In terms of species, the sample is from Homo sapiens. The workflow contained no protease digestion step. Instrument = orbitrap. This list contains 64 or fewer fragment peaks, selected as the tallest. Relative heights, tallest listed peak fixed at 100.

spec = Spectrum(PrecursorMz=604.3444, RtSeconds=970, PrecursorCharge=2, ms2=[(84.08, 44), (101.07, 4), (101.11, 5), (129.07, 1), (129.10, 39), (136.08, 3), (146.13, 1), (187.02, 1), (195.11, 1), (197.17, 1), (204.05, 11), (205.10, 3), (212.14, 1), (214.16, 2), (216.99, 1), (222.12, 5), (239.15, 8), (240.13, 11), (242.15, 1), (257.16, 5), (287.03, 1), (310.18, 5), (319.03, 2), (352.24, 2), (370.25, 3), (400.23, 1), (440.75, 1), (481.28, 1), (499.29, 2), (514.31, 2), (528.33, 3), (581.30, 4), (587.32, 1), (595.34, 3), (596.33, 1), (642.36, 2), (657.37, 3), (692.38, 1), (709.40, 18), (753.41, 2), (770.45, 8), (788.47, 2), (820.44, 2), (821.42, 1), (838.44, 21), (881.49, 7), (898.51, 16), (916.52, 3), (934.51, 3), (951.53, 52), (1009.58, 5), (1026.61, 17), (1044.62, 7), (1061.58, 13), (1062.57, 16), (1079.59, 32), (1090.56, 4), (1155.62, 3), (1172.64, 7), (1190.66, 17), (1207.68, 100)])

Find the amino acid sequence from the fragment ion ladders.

Precursor m/z 604.3444, charge 2+, neutral mass 1206.674 Da.

y fragments, read from the C-terminus, starting with one water and one proton (19.018):
y2 310.18: +291.16 = perhaps K + Y (order unknown)
y4 581.30: +271.12 = perhaps D + R (order unknown)
y5 709.40: +128.10 = K
y6 838.44: +129.04 = E
y7 951.53: +113.09 = L/I
y8 1079.59: +128.06 = Q
Gap between the last y ion and the whole peptide (MH+): 128.09 = K

b series from the N-terminal end, starting value H+ (1.007):
b2 257.16: +256.15 = perhaps K + Q (order unknown)
b3 370.25: +113.09 = L/I
b4 499.29: +129.04 = E
b ion 898.51: +399.22 = a gap of unknown composition
b ion 1026.61: +128.10 = K
Remaining mass between the last b ion and MH+ - H2O: 163.06 = Y

Putting the steps together: KQLEK{271.12}KY. This is not a full sequence. Mass does not tell L from I, so L stands for either.

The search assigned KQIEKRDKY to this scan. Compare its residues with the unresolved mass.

271.12 = RD (calculated 271.128)
Its calculated mass is 1206.672 Da, and the precursor gives 1206.674.

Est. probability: 0.99
Peak identities:
- immonium K-NH3, 84.08
- immonium Q, 101.07
- a1, 101.11
- immonium Y, 136.08
- internal QI-CO, 214.16
- b2-H2O, 239.15
- b2-NH3, 240.13
- internal QI, 242.15
- b2, 257.16
- y2, 310.18
- b3-H2O, 352.24
- b3, 370.25
- internal KRD, 400.23
- b7-H2O 2+, 440.75
- b4-H2O, 481.28
- b4, 499.29
- internal KRDK, 528.33
- y4, 581.30
- precursor-H2O 2+, 595.34
- y5-NH3, 692.38
- y5, 709.40
- y6-H2O, 820.44
- y6-NH3, 821.42
- y6, 838.44
- b7-NH3, 881.49
- b7, 898.51
- y7, 951.53
- b8-NH3, 1009.58
- b8, 1026.61
- y8-H2O, 1061.58
- y8-NH3, 1062.57
- y8, 1079.59
- precursor, 1207.68